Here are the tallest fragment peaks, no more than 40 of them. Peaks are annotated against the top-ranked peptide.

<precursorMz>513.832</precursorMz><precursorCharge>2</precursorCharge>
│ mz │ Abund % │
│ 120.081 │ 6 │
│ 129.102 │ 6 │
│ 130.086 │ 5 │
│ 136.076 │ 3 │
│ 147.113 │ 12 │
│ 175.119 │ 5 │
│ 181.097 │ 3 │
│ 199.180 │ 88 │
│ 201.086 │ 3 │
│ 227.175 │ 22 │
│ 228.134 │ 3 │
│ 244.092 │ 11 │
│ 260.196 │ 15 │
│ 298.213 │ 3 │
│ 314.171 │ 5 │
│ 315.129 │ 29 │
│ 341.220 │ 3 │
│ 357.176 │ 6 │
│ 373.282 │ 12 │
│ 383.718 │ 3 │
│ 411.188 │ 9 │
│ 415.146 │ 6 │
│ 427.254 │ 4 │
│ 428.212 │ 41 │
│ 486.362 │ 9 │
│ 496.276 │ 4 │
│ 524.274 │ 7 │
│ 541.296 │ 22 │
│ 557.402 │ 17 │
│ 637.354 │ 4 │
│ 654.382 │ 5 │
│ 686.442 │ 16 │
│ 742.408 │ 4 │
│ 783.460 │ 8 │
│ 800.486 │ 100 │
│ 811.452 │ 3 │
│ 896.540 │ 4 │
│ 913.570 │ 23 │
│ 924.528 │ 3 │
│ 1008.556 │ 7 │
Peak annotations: 800.486 = y7 | 199.180 = a2 | 428.212 = internal-LNEA | 315.129 = internal-NEA | 913.570 = y8 | 541.296 = b5 | 227.175 = b2 | 557.402 = y5 | 686.442 = y6 | 260.196 = y2 | 373.282 = y3 | 147.113 = y1 | 244.092 = internal-NE | 486.362 = y4 | 783.460 = y7-NH3 | 524.274 = b5-NH3 | 129.102 = y1-H2O | 357.176 = internal-LNE | 654.382 = b6 | 130.086 = y1-NH3 | 314.171 = internal-EAL | 637.354 = b6-NH3 | 427.254 = internal-EALI | 896.540 = y8-NH3 | 228.134 = internal-LN | 298.213 = internal-ALI | 341.220 = b3 | 201.086 = internal-EA
Top hit: LLNEALILK (99%)
Theoretical neutral mass: 1025.6485 Da
Share of listed intensity explained: 90%
Observed mass: 1025.649 Da
Residues whose order the peaks leave open: none

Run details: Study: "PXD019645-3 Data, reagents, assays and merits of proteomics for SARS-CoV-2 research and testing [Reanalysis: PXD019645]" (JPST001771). Experimental condition: material: cells. Proteolysis: trypsin. MS instrument: Orbitrap Fusion Lumos.